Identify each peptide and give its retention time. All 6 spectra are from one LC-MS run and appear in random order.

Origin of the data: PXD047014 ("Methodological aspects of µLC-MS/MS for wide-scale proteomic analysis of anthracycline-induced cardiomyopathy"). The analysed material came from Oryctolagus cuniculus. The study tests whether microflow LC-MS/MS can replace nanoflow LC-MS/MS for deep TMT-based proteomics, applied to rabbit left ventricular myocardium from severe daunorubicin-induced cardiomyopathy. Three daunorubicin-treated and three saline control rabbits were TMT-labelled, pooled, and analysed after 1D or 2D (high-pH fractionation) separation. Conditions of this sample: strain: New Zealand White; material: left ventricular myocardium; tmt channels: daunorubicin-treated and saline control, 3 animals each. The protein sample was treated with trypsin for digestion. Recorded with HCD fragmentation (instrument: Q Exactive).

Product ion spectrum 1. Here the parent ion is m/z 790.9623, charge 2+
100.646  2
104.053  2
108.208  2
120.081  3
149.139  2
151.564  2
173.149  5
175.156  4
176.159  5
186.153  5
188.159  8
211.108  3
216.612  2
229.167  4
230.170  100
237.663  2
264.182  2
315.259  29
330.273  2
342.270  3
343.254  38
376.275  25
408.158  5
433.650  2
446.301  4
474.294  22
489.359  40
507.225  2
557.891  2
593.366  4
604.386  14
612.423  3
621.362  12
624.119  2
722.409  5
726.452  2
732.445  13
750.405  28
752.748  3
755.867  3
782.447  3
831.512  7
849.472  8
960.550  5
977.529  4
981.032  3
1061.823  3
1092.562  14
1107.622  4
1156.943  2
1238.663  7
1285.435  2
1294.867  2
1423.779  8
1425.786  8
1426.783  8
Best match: [TMT6plex]-LMFLDAERK[TMT6plex]
Chance of being right: 0.90
Competing matches: none close
Fragment matches:
m/z 104.053: immonium M
m/z 120.081: immonium F
m/z 230.170: whole tag
m/z 315.259: a1
m/z 343.254: b1
m/z 376.275: y1
m/z 446.301: a2
m/z 474.294: b2
m/z 507.225: internal MFLD
m/z 593.366: a3
m/z 621.362: b3
m/z 732.445: y4
m/z 782.447: p-NH3(2+)
m/z 849.472: b5
m/z 960.550: y6
m/z 1107.622: y7
m/z 1238.663: y8
Retention time: 80.4 min

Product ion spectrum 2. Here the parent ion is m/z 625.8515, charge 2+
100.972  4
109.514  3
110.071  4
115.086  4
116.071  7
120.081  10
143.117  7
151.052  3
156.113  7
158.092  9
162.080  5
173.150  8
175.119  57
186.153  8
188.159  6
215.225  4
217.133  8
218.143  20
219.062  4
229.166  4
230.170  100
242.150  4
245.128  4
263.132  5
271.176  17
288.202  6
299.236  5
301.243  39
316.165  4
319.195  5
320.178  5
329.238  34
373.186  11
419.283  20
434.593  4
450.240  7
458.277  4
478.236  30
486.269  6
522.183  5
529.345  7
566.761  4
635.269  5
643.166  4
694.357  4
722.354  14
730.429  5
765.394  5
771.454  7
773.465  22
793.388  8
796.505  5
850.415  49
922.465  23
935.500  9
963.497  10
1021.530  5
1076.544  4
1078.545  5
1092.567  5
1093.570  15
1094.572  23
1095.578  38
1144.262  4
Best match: [TMT6plex]-VC[Methylthio]PFAGIIR
Chance of being right: 0.99
Competing matches: none close
Fragment matches:
m/z 120.081: immonium F
m/z 158.092: y1-NH3
m/z 175.119: y1
m/z 217.133: internal PF-CO
m/z 230.170: whole tag
m/z 242.150: internal AGI
m/z 245.128: internal PF
m/z 271.176: y2-NH3
m/z 288.202: y2
m/z 301.243: a1
m/z 316.165: internal PFA
m/z 329.238: b1
m/z 373.186: internal PFAG
m/z 450.240: a2
m/z 478.236: b2
m/z 486.269: internal PFAGI
m/z 529.345: y5
m/z 694.357: a4
m/z 722.354: b4
m/z 765.394: a5
m/z 773.465: y7
m/z 793.388: b5
m/z 850.415: b6
m/z 922.465: y8
m/z 935.500: a7
m/z 963.497: b7
Retention time: 83.2 min

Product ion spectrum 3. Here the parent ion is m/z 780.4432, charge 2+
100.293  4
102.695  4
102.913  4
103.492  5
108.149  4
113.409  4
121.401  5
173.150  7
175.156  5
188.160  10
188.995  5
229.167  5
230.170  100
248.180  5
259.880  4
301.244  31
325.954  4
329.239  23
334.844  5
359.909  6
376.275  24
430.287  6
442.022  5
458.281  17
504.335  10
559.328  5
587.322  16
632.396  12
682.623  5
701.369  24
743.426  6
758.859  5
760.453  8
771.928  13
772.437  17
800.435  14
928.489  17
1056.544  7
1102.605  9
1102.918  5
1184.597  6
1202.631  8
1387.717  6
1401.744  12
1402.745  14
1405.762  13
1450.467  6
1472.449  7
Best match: [TMT6plex]-VEENVQQQK[TMT6plex]
Chance of being right: 0.99
Competing matches: none close
Fragment matches:
m/z 230.170: whole tag
m/z 301.244: a1
m/z 329.239: b1
m/z 376.275: y1
m/z 430.287: a2
m/z 458.281: b2
m/z 504.335: y2
m/z 559.328: a3
m/z 587.322: b3
m/z 632.396: y3
m/z 701.369: b4
m/z 743.426: y4-NH3
m/z 760.453: y4
m/z 771.928: p-NH3(2+)
m/z 772.437: a5
m/z 800.435: b5
m/z 928.489: b6
m/z 1056.544: b7
m/z 1102.605: y7
m/z 1184.597: b8
Retention time: 35.0 min

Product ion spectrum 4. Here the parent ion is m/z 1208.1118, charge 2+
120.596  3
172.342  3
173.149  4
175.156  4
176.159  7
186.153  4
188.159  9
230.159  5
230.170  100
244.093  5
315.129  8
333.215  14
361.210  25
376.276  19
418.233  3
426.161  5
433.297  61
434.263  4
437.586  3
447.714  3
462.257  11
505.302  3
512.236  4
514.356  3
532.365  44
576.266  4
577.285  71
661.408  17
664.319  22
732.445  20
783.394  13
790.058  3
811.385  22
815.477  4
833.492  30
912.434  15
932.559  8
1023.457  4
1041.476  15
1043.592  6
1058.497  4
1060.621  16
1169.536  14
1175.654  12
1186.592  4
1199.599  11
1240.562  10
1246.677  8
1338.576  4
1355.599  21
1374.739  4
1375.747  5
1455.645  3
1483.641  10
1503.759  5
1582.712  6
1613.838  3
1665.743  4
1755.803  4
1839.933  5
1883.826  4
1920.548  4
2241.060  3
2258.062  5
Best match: [TMT6plex]-MTDSFTEQADQVTAEVGK[TMT6plex]
Chance of being right: 0.99
Competing matches: none close
Fragment matches:
m/z 230.170: whole tag
m/z 244.093: internal DQ
m/z 315.129: internal QAD
m/z 333.215: a1
m/z 361.210: b1
m/z 376.276: y1
m/z 433.297: y2
m/z 434.263: a2
m/z 462.257: b2
m/z 514.356: y3-H2O
m/z 532.365: y3
m/z 577.285: b3
m/z 661.408: y4
m/z 664.319: b4
m/z 732.445: y5
m/z 783.394: a5
m/z 811.385: b5
m/z 815.477: y6-H2O
m/z 833.492: y6
m/z 912.434: b6
m/z 932.559: y7
m/z 1023.457: b7-H2O
m/z 1041.476: b7
m/z 1043.592: y8-NH3
m/z 1060.621: y8
m/z 1169.536: b8
m/z 1175.654: y9
m/z 1199.599: p-NH3(2+)
m/z 1240.562: b9
m/z 1246.677: y10
m/z 1338.576: b10-NH3
m/z 1355.599: b10
m/z 1374.739: y11
m/z 1375.747: y11 iso1
m/z 1582.712: b12
Retention time: 68.5 min

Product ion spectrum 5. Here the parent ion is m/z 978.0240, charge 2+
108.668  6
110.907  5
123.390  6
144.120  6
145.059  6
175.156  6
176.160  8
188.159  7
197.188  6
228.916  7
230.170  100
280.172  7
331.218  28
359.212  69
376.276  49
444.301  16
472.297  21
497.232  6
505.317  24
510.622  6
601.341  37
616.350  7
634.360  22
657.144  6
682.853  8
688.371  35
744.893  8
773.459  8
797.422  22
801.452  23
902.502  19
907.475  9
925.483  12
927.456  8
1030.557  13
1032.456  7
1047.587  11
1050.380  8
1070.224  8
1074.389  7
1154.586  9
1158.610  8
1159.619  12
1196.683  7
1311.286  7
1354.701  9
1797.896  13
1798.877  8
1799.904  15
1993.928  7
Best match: [TMT6plex]-EIESLTQQYEEK[TMT6plex]
Chance of being right: 0.99
Competing matches: none close
Fragment matches:
m/z 230.170: whole tag
m/z 331.218: a1
m/z 359.212: b1
m/z 376.276: y1
m/z 444.301: a2
m/z 472.297: b2
m/z 505.317: y2
m/z 601.341: b3
m/z 616.350: y3-H2O
m/z 634.360: y3
m/z 688.371: b4
m/z 773.459: a5
m/z 797.422: y4
m/z 801.452: b5
m/z 902.502: b6
m/z 907.475: y5-H2O
m/z 925.483: y5
m/z 1030.557: b7
m/z 1154.586: y7
m/z 1158.610: b8
m/z 1354.701: y9
Retention time: 59.6 min

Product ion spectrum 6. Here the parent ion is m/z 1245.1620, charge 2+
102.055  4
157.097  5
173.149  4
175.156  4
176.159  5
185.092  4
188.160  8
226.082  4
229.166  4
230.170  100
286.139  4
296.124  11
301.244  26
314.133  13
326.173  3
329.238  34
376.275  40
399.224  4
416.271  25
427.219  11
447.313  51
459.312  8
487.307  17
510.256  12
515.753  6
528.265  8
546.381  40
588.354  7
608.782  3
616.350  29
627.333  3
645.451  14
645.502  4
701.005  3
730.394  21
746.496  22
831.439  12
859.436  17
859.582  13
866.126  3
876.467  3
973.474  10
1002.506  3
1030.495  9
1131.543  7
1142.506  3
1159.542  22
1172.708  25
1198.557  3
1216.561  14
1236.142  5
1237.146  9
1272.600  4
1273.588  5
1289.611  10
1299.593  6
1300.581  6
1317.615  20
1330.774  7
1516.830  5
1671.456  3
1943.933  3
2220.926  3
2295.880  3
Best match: [TMT6plex]-VSAENENGEGTPSEITVVAK[TMT6plex]
Chance of being right: 0.99
Competing matches: none close
Fragment matches:
m/z 102.055: immonium E
m/z 157.097: internal PS-CO
m/z 185.092: internal PS
m/z 230.170: whole tag
m/z 286.139: internal TPS
m/z 296.124: internal PSE-H2O
m/z 301.244: a1
m/z 314.133: internal PSE
m/z 329.238: b1
m/z 376.275: y1
m/z 416.271: b2
m/z 427.219: internal PSEI
m/z 447.313: y2
m/z 459.312: a3
m/z 487.307: b3
m/z 528.265: internal PSEIT
m/z 546.381: y3
m/z 588.354: a4
m/z 616.350: b4
m/z 627.333: internal PSEITV
m/z 645.451: y4
m/z 730.394: b5
m/z 746.496: y5
m/z 831.439: a6
m/z 859.436: b6
m/z 859.582: y6
m/z 973.474: b7
m/z 1002.506: a8
m/z 1030.495: b8
m/z 1131.543: a9
m/z 1142.506: b9-NH3
m/z 1159.542: b9
m/z 1172.708: y9
m/z 1198.557: b10-H2O
m/z 1216.561: b10
m/z 1289.611: a11
m/z 1299.593: b11-H2O
m/z 1300.581: b11-NH3
m/z 1317.615: b11
m/z 1330.774: y11
m/z 1516.830: y13
m/z 1943.933: b17
Retention time: 58.6 min